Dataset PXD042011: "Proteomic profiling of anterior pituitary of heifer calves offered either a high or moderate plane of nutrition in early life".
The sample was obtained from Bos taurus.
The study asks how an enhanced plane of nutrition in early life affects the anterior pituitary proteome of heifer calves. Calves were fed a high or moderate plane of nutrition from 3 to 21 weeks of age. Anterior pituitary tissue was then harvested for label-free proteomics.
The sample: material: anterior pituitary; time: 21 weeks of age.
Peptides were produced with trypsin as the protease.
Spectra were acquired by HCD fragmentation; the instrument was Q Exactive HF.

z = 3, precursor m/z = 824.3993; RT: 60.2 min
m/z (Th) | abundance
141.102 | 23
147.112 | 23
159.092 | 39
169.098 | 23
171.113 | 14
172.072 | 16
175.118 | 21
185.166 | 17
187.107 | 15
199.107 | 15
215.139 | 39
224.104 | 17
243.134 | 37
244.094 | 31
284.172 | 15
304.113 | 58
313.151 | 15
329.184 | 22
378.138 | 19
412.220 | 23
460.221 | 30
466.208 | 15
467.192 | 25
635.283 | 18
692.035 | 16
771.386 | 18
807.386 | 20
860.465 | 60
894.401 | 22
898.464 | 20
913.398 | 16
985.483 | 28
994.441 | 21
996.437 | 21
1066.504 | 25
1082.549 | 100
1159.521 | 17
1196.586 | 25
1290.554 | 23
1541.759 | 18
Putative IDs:
  (cam)-GGPGSAVSPYPTFNPSSDVEALHK 0.35
Observed mass: 2470.176 Da
Labelled peaks:
1082.549  y10
460.221  int(PTFN)
1196.586  y11
412.220  int(PGSAV)
147.112  y1
898.464  y8
771.386  y14++
1541.759  y14
172.072  b2
284.172  y2
466.208  b6-H2O
313.151  int(PGSA)